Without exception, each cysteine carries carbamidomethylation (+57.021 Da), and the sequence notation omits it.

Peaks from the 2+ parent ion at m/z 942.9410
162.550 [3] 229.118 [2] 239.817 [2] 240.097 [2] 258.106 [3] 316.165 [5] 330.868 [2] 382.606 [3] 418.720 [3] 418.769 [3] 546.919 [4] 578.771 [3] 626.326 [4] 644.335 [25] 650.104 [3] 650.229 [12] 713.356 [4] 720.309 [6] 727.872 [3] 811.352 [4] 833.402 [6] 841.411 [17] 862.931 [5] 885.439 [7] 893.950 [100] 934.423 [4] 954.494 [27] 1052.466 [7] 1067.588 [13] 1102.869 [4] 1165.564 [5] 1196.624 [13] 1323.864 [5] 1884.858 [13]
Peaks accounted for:
644.335	y5
1052.466	y8
1165.564	y9
720.309	b6
833.402	b7
626.326	y5-H2O
713.356	y6-H3PO4
841.411	y7-H3PO4
954.494	y8-H3PO4
1067.588	y9-H3PO4
1196.624	y10-H3PO4
316.165	b3-H2O
893.950	parent-H3PO4 2+
934.423	parent-NH3 2+
1884.858	parent
229.118	int(VE)
240.097	int(EQ-H2O)
258.106	int(EQ)
Top hit: FSVEQEILQS[+79.9663]PREDK
Probability: 0.90
Modified residues: phosphorylation on S10
Chemical formula: C78H126N21O31P
Calculated mass: 1883.8666 Da
Precursor error: +0.4 ppm
Intensity explained: 80%
Bond coverage: 3 of 14
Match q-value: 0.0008
Protein match: Arf-GAP with GTPase, ANK repeat and PH domain-containing protein 1-like isoform X1 (LOC113041595, A0A6P6J6Q6)
Residues the ladder does not order: F1-E6, L8-S10, P11-K15

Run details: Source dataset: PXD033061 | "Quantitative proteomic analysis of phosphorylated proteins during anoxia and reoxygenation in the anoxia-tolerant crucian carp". Sample species: Carassius carassius. The study asks how protein phosphorylation in the brain and liver of the anoxia-tolerant crucian carp changes during anoxia and reoxygenation. Fish were kept 5 days in normoxia, 5 days in anoxia, or 5 days in anoxia followed by 1 day of reoxygenation, and phosphopeptides were quantified label-free. This deposit holds only brain runs. Recorded for this sample: material: brain; extract: phosphopeptides (TiO2 enrichment). Proteins were digested with trypsin. Source instrument: Q Exactive.